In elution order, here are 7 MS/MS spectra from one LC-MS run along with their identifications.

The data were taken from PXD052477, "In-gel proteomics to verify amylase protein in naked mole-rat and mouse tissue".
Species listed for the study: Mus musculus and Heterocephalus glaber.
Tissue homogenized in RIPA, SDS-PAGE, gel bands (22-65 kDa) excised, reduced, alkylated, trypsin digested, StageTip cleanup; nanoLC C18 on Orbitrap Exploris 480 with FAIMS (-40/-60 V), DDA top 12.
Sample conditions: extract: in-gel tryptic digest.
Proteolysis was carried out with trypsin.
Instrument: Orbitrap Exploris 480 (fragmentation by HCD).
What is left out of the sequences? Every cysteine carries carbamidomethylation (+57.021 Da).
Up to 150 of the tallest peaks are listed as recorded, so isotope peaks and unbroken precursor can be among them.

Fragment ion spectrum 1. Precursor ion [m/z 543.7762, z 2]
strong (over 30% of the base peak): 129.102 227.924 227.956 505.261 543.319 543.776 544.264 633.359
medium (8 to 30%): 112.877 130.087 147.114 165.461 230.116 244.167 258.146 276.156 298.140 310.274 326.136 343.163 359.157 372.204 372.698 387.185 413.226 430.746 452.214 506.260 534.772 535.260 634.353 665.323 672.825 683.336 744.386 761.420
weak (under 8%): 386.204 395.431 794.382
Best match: [Gln->pyro-Glu]-QDVQKTQEK
Confidence: confident, 99%
What each peak is:
543.776  precursor 2+
633.359  y5
505.261  y4
129.102  y1-H2O
744.386  y6-NH3
430.746  y7 2+
298.140  a3
326.136  b3
147.114  y1
372.698  y6-NH3 2+
761.420  y6
535.260  precursor-NH3 2+
258.146  y2-H2O
130.087  y1-NH3
343.163  internal DVQ
372.204  y6-H2O 2+
387.185  y3-NH3
683.336  b6
276.156  y2
506.260  y4 13C
534.772  precursor-H2O 2+
665.323  b6-H2O
230.116  internal TQ
359.157  internal TQE
794.382  b7-NH3
386.204  y3-H2O

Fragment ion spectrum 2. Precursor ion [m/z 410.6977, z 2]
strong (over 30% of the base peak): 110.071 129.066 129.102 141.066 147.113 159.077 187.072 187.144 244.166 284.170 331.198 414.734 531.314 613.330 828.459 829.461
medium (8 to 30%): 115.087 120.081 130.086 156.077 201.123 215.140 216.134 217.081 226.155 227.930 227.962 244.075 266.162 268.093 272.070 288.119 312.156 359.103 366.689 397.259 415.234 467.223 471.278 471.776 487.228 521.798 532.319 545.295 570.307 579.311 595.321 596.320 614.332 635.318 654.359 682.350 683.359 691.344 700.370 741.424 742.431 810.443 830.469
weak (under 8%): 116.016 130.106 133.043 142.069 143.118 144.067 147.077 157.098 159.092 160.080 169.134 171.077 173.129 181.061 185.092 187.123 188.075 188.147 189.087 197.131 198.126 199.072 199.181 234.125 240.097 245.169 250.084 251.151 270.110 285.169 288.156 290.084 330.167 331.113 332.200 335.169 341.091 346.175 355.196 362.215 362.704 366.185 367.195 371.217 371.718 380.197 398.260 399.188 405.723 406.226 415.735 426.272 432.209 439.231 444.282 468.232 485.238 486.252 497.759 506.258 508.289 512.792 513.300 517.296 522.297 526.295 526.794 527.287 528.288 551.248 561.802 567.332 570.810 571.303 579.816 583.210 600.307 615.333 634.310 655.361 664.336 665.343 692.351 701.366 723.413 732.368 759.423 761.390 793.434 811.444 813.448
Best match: ECSLSPK
Confidence: confident, 99%
What each peak is:
129.102  y1-H2O
531.314  y5
244.166  y2
331.198  y3
147.113  y1
266.162  y5 2+
130.086  y1-NH3
272.070  b2-H2O
359.103  b3-H2O
691.344  y6
532.319  y5 13C
226.155  y2-H2O
444.282  y4
332.200  y3 13C
513.300  y5-H2O
130.106  y1-H2O 13C
346.175  y6 2+
692.351  y6 13C
426.272  y4-H2O
290.084  b2
133.043  imm(C(cam))
288.156  internal SLS
245.169  y2 13C
Likely also present: ADTISKSELHK (3+, m/z 410.22): b2 187.072, y2 284.170, b3 288.119, y3 397.259, y4 526.295, y5 613.330, y6 741.424, y7 828.459

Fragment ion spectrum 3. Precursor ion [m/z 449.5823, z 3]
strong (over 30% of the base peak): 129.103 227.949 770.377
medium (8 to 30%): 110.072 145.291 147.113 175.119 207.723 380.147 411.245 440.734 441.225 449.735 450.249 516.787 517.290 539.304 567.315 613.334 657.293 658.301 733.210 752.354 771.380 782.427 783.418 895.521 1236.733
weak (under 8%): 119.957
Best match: VNTHLGSVQHVR
Confidence: confident, 99%
What each peak is:
782.427  y7
411.245  y3
516.787  y9 2+
539.304  y4
110.072  imm(H)
175.119  y1
567.315  y10 2+
895.521  y8
517.290  y9 2+ 13C

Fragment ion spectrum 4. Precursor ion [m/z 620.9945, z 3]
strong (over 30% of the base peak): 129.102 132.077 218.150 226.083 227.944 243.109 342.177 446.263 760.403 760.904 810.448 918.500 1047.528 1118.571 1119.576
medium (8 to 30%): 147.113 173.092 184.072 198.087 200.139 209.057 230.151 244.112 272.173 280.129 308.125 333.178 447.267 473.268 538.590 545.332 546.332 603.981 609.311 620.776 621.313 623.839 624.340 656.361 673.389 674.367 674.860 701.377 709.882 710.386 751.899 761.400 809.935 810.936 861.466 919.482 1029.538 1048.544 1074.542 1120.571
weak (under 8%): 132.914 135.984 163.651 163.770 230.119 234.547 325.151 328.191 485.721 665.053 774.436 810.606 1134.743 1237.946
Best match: NQVTATKAEGSTQVIDAK
Confidence: confident, 99%
What each peak is:
243.109  b2
1118.571  y11
760.403  y15 2+
129.102  y1-H2O
226.083  b2-NH3
760.904  y15 2+ 13C
218.150  y2
918.500  y9
1047.528  y10
1119.576  y11 13C
342.177  b3
446.263  y4
333.178  y3
545.332  y5
809.935  y16 2+
674.367  y13 2+
230.151  internal TK
709.882  y14 2+
623.839  y12 2+
173.092  internal TA
1120.571  y11 13C2
656.361  y6-NH3
673.389  y6
147.113  y1
861.466  y8
200.139  y2-H2O
751.899  y15-NH3 2+
546.332  y5 13C
761.400  y15 2+ 13C2
624.340  y12 2+ 13C
701.377  y14-NH3 2+
710.386  y14 2+ 13C
1029.538  y10-H2O
447.267  y4 13C
244.112  b2 13C
774.436  y7
328.191  y6-H2O 2+
325.151  b3-NH3

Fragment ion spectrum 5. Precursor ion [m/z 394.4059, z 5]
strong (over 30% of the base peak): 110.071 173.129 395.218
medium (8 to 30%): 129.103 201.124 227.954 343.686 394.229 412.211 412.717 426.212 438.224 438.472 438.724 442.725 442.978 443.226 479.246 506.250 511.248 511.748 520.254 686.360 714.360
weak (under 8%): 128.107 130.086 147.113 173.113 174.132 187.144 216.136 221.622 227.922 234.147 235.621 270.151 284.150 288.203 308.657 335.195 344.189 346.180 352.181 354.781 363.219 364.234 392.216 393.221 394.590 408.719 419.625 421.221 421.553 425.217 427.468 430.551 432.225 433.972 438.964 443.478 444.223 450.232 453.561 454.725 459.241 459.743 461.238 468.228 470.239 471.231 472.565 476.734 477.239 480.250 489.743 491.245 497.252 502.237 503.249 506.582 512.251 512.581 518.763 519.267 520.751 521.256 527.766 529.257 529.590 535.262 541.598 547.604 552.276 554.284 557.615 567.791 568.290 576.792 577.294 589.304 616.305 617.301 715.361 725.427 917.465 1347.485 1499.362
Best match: SLPDRTPFHTSLHSGTSK
Confidence: confident, 99%
What each peak is:
173.129  a2
110.071  imm(H)
714.360  internal PDRTPF
479.246  y5
129.103  y1-H2O
201.124  b2
480.250  y5 13C
308.657  y6 2+
715.361  internal PDRTPF 13C
518.763  y10-H2O 2+
174.132  a2 13C
568.290  b10-NH3 2+
577.294  b10 2+ 13C
130.086  y1-NH3
557.615  y15 3+
519.267  y10-H2O 2+ 13C
567.791  b10-H2O 2+
147.113  y1
459.241  y9 2+
616.305  y6
576.792  b10 2+
234.147  y2
352.181  y10 3+
450.232  y9-H2O 2+
392.216  y4
346.180  internal TPF
335.195  y3
459.743  y9 2+ 13C
425.217  internal SLHS
917.465  y9
408.719  y8 2+
216.136  y2-H2O
497.252  b13 3+
527.766  y10 2+
461.238  y5-H2O
470.239  internal PDRT
552.276  b5-NH3
393.221  y4 13C

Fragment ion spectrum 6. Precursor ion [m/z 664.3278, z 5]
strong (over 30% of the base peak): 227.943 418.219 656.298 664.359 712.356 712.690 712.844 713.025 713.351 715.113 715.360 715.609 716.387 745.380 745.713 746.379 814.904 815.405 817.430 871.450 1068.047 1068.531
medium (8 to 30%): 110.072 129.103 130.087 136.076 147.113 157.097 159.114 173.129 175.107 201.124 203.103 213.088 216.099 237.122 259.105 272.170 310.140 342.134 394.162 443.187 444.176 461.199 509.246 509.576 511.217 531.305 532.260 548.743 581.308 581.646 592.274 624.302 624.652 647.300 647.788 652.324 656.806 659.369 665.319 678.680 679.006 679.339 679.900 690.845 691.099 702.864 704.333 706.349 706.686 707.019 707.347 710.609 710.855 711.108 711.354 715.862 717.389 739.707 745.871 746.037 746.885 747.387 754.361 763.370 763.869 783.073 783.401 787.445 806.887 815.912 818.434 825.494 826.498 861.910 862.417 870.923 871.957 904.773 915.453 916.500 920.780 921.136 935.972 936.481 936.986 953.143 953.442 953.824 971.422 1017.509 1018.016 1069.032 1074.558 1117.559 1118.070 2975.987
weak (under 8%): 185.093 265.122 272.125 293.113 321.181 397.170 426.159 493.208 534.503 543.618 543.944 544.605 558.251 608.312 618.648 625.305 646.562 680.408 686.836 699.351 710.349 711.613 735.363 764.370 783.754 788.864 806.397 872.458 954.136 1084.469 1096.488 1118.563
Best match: TTSGNPPDSNLVTYELHSRPEQDKFSQAAK
Confidence: probable, 90%
What each peak is:
712.356  y18 3+
712.690  y18 3+ 13C
745.713  y19 3+ 13C
745.380  y19 3+
814.904  y14 2+
815.405  y14 2+ 13C
871.450  y15 2+
713.025  y18 3+ 13C2
1068.047  y18 2+
678.680  y17 3+
935.972  y16 2+
936.481  y16 2+ 13C
461.199  b5
1018.016  y17 2+ 13C
871.957  y15 2+ 13C
203.103  b2
624.302  internal PPDSNL
1017.509  y17 2+
1118.070  y19 2+ 13C
129.103  y1-H2O
971.422  b10
136.076  imm(Y)
130.087  y1-NH3
175.107  a2
310.140  internal PPD
815.912  y14 2+ 13C2
783.401  y20 3+ 13C
783.073  y20 3+
443.187  b5-H2O
581.308  y15 3+
953.143  y25 3+
1117.559  y19 2+
511.217  internal PPDSN
259.105  internal SGN
581.646  y15 3+ 13C
110.072  imm(H)
201.124  y2-NH3
147.113  y1
394.162  internal TYE
936.986  y16 2+ 13C2
444.176  b5-NH3
920.780  y24 3+
702.864  y12 2+
806.397  y14-NH3 2+
558.251  b6
1118.563  y19 2+ 13C2
625.305  internal PPDSNL 13C
185.093  b2-H2O
272.125  b3-H2O
872.458  y15 2+ 13C2
543.618  y14 3+
397.170  internal PPDS
Likely also present: SQHQTKEEQSQITSQVTGQIGWR (4+, m/z 664.83): b2 216.099, y3 418.219, y4 531.305, y6 716.387, y7 817.430, y8 916.500

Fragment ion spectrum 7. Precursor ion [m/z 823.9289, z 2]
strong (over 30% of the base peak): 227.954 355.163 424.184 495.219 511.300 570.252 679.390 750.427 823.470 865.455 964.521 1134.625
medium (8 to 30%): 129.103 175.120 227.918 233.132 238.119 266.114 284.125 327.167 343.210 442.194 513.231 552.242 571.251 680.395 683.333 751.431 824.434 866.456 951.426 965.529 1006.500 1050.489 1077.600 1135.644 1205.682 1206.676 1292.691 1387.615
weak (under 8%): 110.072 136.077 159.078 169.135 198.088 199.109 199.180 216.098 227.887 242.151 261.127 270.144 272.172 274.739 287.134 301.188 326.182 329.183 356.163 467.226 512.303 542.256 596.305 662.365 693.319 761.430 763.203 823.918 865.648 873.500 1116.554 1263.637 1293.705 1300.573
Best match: [Gln->pyro-Glu]-QTAASAGLVDAPAPAPAR
Confidence: confident, 99%
What each peak is:
679.390  y7
865.455  y9
750.427  y8
570.252  b7
1134.625  y12
964.521  y10
355.163  b4
424.184  b5-H2O
495.219  b6-H2O
511.300  y5
343.210  y3
1205.682  y13
442.194  b5
552.242  b7-H2O
866.456  y9 13C
1077.600  y11
284.125  b3
327.167  a4
965.529  y10 13C
266.114  b3-H2O
751.431  y8 13C
680.395  y7 13C
175.120  y1
683.333  b8
1292.691  y14
513.231  b6
571.251  b7 13C
1206.676  y13 13C
326.182  y3-NH3
512.303  y5 13C
329.183  internal SAGL
356.163  b4 13C
1293.705  y14 13C
198.088  internal SAG-H2O
216.098  internal SAG
242.151  internal AGL
287.134  internal ASAG
662.365  y7-NH3
159.078  internal AS
542.256  a7